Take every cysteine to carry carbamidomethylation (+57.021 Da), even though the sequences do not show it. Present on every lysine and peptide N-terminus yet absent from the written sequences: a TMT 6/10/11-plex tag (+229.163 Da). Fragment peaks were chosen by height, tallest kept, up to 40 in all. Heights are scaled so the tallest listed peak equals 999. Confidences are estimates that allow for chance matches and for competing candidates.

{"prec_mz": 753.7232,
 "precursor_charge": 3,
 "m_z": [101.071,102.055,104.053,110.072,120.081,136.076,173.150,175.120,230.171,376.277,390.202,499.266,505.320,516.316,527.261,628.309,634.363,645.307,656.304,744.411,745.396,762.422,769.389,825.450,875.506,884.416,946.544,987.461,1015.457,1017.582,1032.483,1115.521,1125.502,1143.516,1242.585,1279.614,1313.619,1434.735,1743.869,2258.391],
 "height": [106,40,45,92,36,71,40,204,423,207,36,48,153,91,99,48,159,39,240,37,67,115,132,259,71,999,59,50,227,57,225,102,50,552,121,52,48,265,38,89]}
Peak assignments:
376.277  y1
505.320  y2
634.363  y3
762.422  y4
875.506  y5
946.544  y6
1017.582  y7
390.202  b1
527.261  b2
656.304  b3
769.389  b4
884.416  b5
1015.457  b6
1143.516  b7
1242.585  b8
1313.619  b9
744.411  y4-H2O
745.396  y4-NH3
1125.502  b7-H2O
499.266  a2
628.309  a3
987.461  a6
1115.521  a7
101.071  Imm-Q
102.055  Imm-E
104.053  Imm-M
110.072  Imm-H
230.171  intact tag
Sequences that fit:
#1 CHELDMQVAALQEEK	secure
Modified residues: only the fixed ones; Elemental formula: C90[13C]8H161N23[15N]2O31S2; Share of listed intensity explained: 76%; Cleavages seen: 14 of 14; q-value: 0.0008

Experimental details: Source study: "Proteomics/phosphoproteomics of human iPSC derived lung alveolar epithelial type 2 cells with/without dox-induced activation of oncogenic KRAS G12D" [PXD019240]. The sample under study is from Homo sapiens. Digestion: trypsin. Spectra from Q Exactive HF-X. Fragments with a clear isotope pattern were recalculated as singly charged ions.